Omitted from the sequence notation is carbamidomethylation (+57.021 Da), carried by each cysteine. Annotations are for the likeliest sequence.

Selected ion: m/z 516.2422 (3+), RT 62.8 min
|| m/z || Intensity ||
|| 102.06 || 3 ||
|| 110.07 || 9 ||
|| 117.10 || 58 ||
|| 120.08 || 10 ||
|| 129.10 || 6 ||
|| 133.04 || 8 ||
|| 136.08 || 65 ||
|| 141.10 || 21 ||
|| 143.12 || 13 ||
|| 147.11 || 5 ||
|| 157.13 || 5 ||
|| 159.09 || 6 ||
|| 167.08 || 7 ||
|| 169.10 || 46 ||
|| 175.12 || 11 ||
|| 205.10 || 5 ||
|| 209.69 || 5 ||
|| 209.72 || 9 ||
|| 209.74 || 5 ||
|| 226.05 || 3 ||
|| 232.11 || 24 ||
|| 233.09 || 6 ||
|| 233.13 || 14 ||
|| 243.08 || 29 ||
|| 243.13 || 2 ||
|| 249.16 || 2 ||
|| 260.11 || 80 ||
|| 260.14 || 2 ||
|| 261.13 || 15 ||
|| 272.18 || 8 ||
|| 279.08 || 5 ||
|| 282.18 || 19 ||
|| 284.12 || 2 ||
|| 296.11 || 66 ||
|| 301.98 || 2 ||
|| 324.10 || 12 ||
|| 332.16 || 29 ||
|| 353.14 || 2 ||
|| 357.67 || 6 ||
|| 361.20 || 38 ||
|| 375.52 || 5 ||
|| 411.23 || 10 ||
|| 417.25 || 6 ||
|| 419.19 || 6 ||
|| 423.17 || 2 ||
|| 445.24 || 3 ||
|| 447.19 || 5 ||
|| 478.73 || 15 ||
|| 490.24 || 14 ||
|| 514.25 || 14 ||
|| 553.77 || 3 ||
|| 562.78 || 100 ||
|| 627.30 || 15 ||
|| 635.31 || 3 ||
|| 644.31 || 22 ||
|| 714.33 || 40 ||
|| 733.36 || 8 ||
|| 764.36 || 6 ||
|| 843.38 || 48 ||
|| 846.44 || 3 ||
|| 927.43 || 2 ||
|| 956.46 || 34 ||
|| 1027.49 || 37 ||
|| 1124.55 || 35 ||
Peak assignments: 175.12 -> y1; 361.20 -> y2; 490.24 -> y3; 627.30 -> y4; 714.33 -> y5; 357.67 -> y5++; 843.38 -> y6; 956.46 -> y7; 478.73 -> y7++; 1027.49 -> y8; 514.25 -> y8++; 1124.55 -> y9; 562.78 -> y9++; 375.52 -> y9+++; 644.31 -> y10++; 260.11 -> b2; 423.17 -> b3; 553.77 -> y9-H2O++; 232.11 -> a2; 141.10 -> int PA-CO; 169.10 -> int PA; 233.13 -> int YP-CO; 243.13 -> int IE; 261.13 -> int YP; 282.18 -> int PAI; 296.11 -> int CY-CO; 324.10 -> int CY; 332.16 -> int YPA; 411.23 -> int PAIE; 445.24 -> int YPAI; 635.31 -> int PAIESH; 102.06 -> E immonium; 110.07 -> H immonium; 133.04 -> C(cam) immonium; 136.08 -> Y immonium; 159.09 -> W immonium
Interpretation: VCYPAIESHEWR (high)
Theoretical neutral mass: 1545.7034 Da; Cleavages seen: 10 of 11; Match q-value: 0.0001; Protein match: Probable alkaline/neutral invertase B (INVB, Q9SW48); Organism: Arabidopsis thaliana; Measured neutral mass: 1545.705 Da

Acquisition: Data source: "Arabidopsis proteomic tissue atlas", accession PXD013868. This sample is of Arabidopsis thaliana origin. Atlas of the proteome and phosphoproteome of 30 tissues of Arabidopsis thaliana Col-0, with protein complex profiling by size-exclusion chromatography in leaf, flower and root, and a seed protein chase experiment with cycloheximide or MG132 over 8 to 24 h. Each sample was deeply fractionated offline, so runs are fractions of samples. Sample details: strain: Columbia-0; genotype: wild type. The sample was digested using trypsin. Setup: Q Exactive HF, HCD.